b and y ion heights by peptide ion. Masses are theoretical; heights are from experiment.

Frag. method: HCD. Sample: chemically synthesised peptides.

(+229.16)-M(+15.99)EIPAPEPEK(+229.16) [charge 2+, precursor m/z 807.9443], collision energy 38
376.276/35.0 y1
377.206/8.0 b1
414.737/3.0 y5²⁺
505.318/3.0 y2
506.248/36.0 b2
555.324/57.0 y8²⁺
602.371/100.0 y3
619.332/17.0 b3
716.385/2.0 b4
731.414/4.0 y4
787.422/4.0 b5
828.466/53.0 y5
899.504/9.0 y6
996.556/46.0 y7
1013.518/1.0 b7
1109.640/4.0 y8

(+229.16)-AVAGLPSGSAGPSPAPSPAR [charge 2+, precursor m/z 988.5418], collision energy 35
175.119/7.0 y1
301.207/45.0 b1
343.209/5.0 y3
400.276/38.0 b2
471.313/27.0 b3
527.294/8.0 y5
528.334/72.0 b4
598.331/1.0 y6
641.418/46.0 b5
668.336/2.0 y15²⁺
695.383/9.0 y7
782.416/1.0 y8
825.503/2.0 b7
879.468/7.0 y9
882.525/2.0 b8
936.490/12.0 y10
969.557/4.0 b9
1007.527/6.0 y11
1040.594/5.0 b10
1094.559/4.0 y12
1097.615/5.0 b11
1151.580/7.0 y13
1238.612/7.0 y14
1281.700/4.0 b13
1335.665/100.0 y15
1448.749/7.0 y16
1449.790/6.0 b15
1505.771/24.0 y17
1576.808/28.0 y18
1675.876/14.0 y19

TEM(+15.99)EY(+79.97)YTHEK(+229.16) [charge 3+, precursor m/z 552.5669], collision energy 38
231.098/48.0 b2
321.692/60.0 y3²⁺
372.216/23.0 y4²⁺
376.276/94.0 y1
453.748/24.0 y5²⁺
505.318/100.0 y2
575.263/62.0 y6²⁺
639.784/59.0 y7²⁺
642.377/61.0 y3
713.302/32.0 y8²⁺
743.425/36.0 y4
906.488/17.0 y5

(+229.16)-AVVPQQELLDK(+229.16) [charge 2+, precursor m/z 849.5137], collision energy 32
301.207/37.0 b1
376.276/59.0 y1
400.276/95.0 b2
491.303/17.0 y2
499.344/100.0 b3
600.345/6.0 y8²⁺
604.387/12.0 y3
649.880/2.0 y9²⁺
717.471/10.0 y4
724.456/4.0 b5
846.513/6.0 y5
852.514/2.0 b6
974.572/5.0 y6
981.557/4.0 b7
1094.641/3.0 b8
1102.631/2.0 y7
1199.683/45.0 y8
1207.725/2.0 b9
1298.752/6.0 y9
1322.752/5.0 b10
1397.820/3.0 y10

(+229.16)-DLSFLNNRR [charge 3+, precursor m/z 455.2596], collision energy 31
166.114/7.0 y2²⁺
175.119/100.0 y1
223.135/12.0 y3²⁺
280.157/9.0 y4²⁺
331.220/3.0 y2
336.699/12.0 y5²⁺
345.197/75.0 b1
410.233/11.0 y6²⁺
445.263/7.0 y3
453.749/19.0 y7²⁺
458.281/58.0 b2

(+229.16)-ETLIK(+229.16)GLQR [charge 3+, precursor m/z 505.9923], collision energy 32
175.119/50.0 y1
522.347/50.0 b5²⁺
550.858/75.0 b6²⁺
573.345/25.0 b3
579.382/50.0 y8²⁺
607.400/100.0 b7²⁺
671.429/100.0 b8²⁺

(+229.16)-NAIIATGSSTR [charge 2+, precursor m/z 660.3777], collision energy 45
175.119/65.0 y1
276.167/12.0 y2
344.213/83.0 b1
363.199/6.0 y3
415.250/100.0 b2
450.231/5.0 y4
507.252/9.0 y5
528.334/80.0 b3
608.300/7.0 y6
641.418/34.0 b4
679.337/12.0 y7
712.456/16.0 b5
792.421/13.0 y8
813.503/3.0 b6
870.525/2.0 b7
905.505/6.0 y9
957.557/1.0 b8
976.542/6.0 y10

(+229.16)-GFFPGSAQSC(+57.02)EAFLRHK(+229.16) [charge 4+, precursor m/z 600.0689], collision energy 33
257.171/1.0 y2²⁺
287.192/4.0 b1
335.222/2.0 y3²⁺
376.276/12.0 y1
391.764/4.0 y4²⁺
434.260/35.0 b2
465.298/6.0 y5²⁺
500.816/18.0 y6²⁺
502.268/1.0 y10³⁺
513.335/12.0 y2
565.338/17.0 y7²⁺
581.328/100.0 b3
606.316/3.0 y14³⁺
645.353/31.0 y8²⁺
669.436/1.0 y3
678.381/2.0 b4
688.869/79.0 y9²⁺
735.403/31.0 b5
752.898/34.0 y10²⁺
788.417/14.0 y11²⁺
822.435/20.0 b6
831.933/8.0 y12²⁺
860.444/11.0 y13²⁺
893.472/11.0 b7
908.970/2.0 y14²⁺
929.588/2.0 y5
1000.625/1.0 y6
1021.530/2.0 b8

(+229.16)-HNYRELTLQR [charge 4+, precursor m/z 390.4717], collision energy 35
175.119/47.0 y1
184.118/35.0 b1²⁺
208.634/4.0 y3²⁺
241.140/10.0 b2²⁺
267.484/9.0 b4³⁺
303.178/100.0 y2
310.498/36.0 b5³⁺
322.671/2.0 b3²⁺
348.193/5.0 b6³⁺
367.229/32.0 b1
381.875/1.0 b7³⁺
400.722/26.0 b4²⁺
416.262/59.0 y3
458.272/5.0 y7²⁺
465.243/58.0 b5²⁺
481.272/7.0 b2
517.309/15.0 y4
521.785/24.0 b6²⁺
539.804/10.0 y8²⁺
572.309/12.0 b7²⁺
596.825/10.0 y9²⁺
630.393/2.0 y5
644.335/2.0 b3
759.436/2.0 y6